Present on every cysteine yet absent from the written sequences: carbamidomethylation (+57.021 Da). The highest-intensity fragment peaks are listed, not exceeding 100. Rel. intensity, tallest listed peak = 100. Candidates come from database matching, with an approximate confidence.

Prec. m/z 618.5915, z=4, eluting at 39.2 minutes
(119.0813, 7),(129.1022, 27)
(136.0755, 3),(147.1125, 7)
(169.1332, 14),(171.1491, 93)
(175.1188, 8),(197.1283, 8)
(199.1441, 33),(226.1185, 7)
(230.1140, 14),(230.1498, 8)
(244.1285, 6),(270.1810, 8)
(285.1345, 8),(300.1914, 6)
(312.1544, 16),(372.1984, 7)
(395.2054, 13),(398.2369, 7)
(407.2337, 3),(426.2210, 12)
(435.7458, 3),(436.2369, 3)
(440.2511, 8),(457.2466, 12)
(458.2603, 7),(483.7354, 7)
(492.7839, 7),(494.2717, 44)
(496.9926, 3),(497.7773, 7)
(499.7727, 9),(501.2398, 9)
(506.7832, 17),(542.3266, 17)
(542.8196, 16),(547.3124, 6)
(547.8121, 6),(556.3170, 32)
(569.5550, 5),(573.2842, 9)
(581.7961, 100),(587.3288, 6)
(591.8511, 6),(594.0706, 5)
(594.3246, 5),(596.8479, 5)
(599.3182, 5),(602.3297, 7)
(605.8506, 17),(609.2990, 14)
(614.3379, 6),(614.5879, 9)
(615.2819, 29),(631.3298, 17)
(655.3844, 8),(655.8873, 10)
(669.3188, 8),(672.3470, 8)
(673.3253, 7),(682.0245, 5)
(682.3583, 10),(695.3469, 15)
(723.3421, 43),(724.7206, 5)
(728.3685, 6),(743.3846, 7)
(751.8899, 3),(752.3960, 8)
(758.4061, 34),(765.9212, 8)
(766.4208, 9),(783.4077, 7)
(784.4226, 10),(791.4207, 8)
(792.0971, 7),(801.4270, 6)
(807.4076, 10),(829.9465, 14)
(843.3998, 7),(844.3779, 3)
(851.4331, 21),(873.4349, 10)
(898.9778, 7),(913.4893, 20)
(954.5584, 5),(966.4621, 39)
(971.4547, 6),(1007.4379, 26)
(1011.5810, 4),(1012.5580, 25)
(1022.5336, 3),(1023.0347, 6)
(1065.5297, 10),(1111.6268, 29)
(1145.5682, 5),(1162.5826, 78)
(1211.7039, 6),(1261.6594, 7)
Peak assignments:
581.80 → y_10^2
171.15 → a_2
1162.58 → y_10
494.27 → y_4
723.34 → y_6
966.46 → y_8
758.41 → y_21^3
199.14 → b_2
556.32 → b_11^2
1111.63 → b_11
851.43 → y_7
605.85 → b_12^2
631.33 → y_11^2
312.15 → int. PVD
829.95 → y_16^2
609.30 → y_5
169.13 → int. VP-CO
395.21 → y_3
426.22 → y_7^2
1065.53 → y_9
655.89 → b_13^2 iso1
682.36 → y_19^3 iso1
614.59 → parent-NH3^4 iso1
766.42 → b_22^3
573.28 → y_10-NH3^2
499.77 → b_10^2
791.42 → y_22^3
672.35 → y_12-NH3^2
270.18 → int. GLV
175.12 → y_1
285.13 → int. FH
440.25 → int. PVDK
655.38 → b_13^2
197.13 → int. VP
765.92 → y_14^2
669.32 → int. PVDKND
230.15 → int. TK
1261.66 → y_11
483.74 → y_8^2
547.31 → b_11-H2O^2
547.81 → b_11-H2O^2 iso1
1023.03 → y_19^2 iso1
614.34 → parent-NH3^4
300.19 → b_3
244.13 → int. DK
724.72 → y_20^3
1145.57 → y_10-NH3
596.85 → b_12-H2O^2
599.32 → y_17^3
682.02 → y_19^3
435.75 → b_8^2
136.08 → immonium Y
407.23 → b_7^2
1022.53 → y_19^2
Best match: VVTKTFHGAGLVVPVDKNDVGYR, 99%
Theoretical neutral mass: 2470.3332 Da | Precursor error: +1.5 ppm | Share of listed intensity explained: 67% | Bonds covered: 20 of 22 | Protein: Histone PARylation factor 1 (HPF1, Q9NWY4) | Protein positions: 217-239 | Observed mass: 2470.337 Da

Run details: Organism of origin: Homo sapiens. Cleaved with trypsin. Peptide fragmentation: HCD.